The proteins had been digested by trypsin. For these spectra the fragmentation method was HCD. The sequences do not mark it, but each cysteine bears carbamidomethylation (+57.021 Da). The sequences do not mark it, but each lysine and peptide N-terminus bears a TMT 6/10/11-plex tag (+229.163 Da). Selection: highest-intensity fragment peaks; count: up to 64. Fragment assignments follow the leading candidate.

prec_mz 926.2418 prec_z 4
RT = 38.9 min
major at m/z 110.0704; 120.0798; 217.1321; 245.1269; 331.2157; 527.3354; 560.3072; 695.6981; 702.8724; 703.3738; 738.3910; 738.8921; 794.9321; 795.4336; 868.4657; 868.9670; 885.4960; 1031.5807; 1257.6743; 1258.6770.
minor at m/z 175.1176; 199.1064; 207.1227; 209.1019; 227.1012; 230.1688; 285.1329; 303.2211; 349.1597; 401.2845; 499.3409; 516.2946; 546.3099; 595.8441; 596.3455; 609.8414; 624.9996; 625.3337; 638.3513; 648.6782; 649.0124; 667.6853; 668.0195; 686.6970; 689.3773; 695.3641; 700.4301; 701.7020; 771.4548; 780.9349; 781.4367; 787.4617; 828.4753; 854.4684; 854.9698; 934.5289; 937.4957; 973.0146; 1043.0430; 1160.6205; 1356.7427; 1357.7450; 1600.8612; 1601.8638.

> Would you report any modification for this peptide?
No.

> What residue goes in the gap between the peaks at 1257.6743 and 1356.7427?
It works out to 99.0684, which fits valine (V) (residue mass 99.0684).

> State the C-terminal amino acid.
That is arginine (R).

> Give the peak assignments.
Imm-H: 110.07
Imm-F: 120.08
y1: 175.12
int TP: 199.11
int HA: 209.10
int PF-CO: 217.13
int PE: 227.10
intact tag: 230.17
int PF: 245.13
int FH: 285.13
a1: 303.22
b1: 331.22
int GGPH: 349.16
y3: 401.28
a3: 499.34
y9++: 516.29
b3: 527.34
b9++: 560.31
b10++: 609.84
b16+++: 625.00
b16+++ M+1: 625.33
b11++: 638.35
b17+++: 648.68
b17+++ M+1: 649.01
b18+++: 667.69
b18+++ M+1: 668.02
y6: 700.43
b12++: 702.87
b12++ M+1: 703.37
b13++: 738.39
b13++ M+1: 738.89
b5: 771.45
y7: 787.46
b14++: 794.93
b14++ M+1: 795.43
b6: 828.48
b15++: 868.47
b15++ M+1: 868.97
b7: 885.50
y8: 934.53
y9: 1031.58
y10: 1160.62
y11: 1257.67
y11 M+1: 1258.68
y12: 1356.74
y12 M+1: 1357.75
y14: 1600.86
y14 M+1: 1601.86

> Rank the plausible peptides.
TPVPFGGPHVGEAIFHAGTPFVPEPFSGLELLR
Confidence: confident